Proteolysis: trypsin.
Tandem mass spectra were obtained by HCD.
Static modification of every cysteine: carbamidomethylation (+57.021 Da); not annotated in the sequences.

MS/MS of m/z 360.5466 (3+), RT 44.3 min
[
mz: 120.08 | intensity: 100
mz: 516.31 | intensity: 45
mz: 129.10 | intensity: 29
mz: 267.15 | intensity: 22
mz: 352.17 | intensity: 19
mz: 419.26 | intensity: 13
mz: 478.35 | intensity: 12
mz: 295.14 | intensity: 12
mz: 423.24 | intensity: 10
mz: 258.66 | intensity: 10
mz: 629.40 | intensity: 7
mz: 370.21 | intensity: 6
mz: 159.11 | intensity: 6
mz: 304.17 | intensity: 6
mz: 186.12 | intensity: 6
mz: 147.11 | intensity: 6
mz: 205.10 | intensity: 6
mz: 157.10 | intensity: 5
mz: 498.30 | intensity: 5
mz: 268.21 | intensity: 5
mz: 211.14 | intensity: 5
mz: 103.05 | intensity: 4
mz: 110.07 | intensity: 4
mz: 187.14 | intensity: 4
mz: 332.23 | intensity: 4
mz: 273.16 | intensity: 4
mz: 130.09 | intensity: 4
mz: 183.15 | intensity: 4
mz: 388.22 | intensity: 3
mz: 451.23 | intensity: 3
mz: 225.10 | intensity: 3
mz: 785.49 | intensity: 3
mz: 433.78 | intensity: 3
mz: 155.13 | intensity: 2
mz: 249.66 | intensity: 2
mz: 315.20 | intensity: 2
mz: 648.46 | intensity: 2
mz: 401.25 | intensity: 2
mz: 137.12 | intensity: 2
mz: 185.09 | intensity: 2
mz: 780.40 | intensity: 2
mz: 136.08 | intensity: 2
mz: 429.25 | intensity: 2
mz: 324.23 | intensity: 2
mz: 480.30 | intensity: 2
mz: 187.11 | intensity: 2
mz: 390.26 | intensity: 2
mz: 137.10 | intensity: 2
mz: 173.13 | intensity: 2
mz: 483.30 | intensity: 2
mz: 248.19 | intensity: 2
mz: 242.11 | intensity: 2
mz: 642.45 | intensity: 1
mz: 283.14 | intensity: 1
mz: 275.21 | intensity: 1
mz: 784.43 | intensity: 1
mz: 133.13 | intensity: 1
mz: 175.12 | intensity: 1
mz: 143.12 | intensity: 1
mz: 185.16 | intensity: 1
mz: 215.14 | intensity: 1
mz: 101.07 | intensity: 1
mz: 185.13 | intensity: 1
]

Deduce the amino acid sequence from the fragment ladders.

The precursor is at m/z 360.5466, its charge is 3+, and its neutral mass is 1078.618 Da.

Reading the y ions from the C-terminus, with water plus a proton (19.018) as the start:
y1 147.11: +128.09 = K
y2 275.21: +128.10 = K
y3 332.23: +57.02 = G
y4 419.26: +87.03 = S
y5 516.31: +97.05 = P
y6 629.40: +113.09 = L/I
y(n) 785.49: +156.09 = tentatively R, or G + V, order unknown
The whole peptide (MH+) lies 294.14 above the last y ion, matching maybe F + F

b ladder, read from the N-terminal end, beginning with a proton (1.007):
b2 295.14: +294.13 = maybe F + F
b3 352.17: +57.03 = G
b4 451.23: +99.06 = V

From these steps alone: {294.13}GVLPSGKK. Mass does not tell L from I, so L stands for either.

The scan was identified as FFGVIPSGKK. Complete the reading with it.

294.13 Da is FF, whose residues add up to 294.137.
Peptide mass: 1078.618 Da (calculated).

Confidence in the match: 0.99
Fragment ions: imm. F at 120.08, y(1)-H2O at 129.10, y(1)-NH3 at 130.09, y(1) at 147.11, int(GV) at 157.10, int(IP-CO) at 183.15, int(PS) at 185.09, int(GK) at 186.12, int(FG) at 205.10, int(IP) at 211.14, int(PSG) at 242.11, y(5)-H2O²⁺ at 249.66, y(5)²⁺ at 258.66, a(2) at 267.15, int(SGK) at 273.16, y(2) at 275.21, b(2) at 295.14, int(FGV) at 304.17, y(6)²⁺ at 315.20, y(3) at 332.23, b(3) at 352.17, int(PSGK) at 370.21, y(4)-H2O at 401.25, y(4) at 419.26, a(4) at 423.24, b(4) at 451.23, y(5)-H2O at 498.30, y(5) at 516.31, y(6) at 629.40, y(8) at 785.49